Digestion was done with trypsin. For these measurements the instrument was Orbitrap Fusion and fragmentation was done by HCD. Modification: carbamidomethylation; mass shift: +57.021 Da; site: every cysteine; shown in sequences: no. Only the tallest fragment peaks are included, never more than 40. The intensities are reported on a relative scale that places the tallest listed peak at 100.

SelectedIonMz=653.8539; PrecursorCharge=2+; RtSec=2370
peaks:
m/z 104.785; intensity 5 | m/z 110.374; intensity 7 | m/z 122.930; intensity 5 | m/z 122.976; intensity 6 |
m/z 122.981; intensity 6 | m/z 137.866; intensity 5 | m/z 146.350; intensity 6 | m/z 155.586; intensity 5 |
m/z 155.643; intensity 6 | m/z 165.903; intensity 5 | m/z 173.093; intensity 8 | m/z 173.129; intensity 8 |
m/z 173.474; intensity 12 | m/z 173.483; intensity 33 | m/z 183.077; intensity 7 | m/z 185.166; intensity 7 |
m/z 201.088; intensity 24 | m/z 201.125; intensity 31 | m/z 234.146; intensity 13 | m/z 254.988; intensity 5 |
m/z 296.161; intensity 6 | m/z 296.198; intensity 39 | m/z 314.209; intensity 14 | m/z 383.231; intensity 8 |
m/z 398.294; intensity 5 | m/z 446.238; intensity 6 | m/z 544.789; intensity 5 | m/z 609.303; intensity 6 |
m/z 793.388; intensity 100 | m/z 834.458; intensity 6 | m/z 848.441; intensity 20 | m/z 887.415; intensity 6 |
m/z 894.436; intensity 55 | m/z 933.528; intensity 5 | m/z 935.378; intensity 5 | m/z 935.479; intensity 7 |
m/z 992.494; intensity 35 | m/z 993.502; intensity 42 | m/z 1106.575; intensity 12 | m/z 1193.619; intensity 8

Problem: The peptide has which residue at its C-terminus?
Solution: Lysine, written K.

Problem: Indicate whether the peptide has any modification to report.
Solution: Nope.

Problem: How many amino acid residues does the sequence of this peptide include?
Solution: The peptide has 12 residues.

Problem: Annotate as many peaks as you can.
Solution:
- 793.388: y_7
- 894.436: y_8
- 993.502: y_9
- 296.198: b_3-H2O
- 201.125: b_2
- 314.209: b_3
- 173.129: a_2
- 1193.619: y_11
- 446.238: y_4
- 609.303: y_5
- 544.789: y_10-H2O(2+)

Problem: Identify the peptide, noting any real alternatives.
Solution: ISIVTPSYNNAK
Match confidence: 99%

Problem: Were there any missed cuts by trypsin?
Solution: Count: 0.

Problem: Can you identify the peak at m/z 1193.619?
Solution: The peak at m/z 1193.619 belongs to y_11, i.e. the last 11 residues (SIVTPSYNNAK), charge 1+.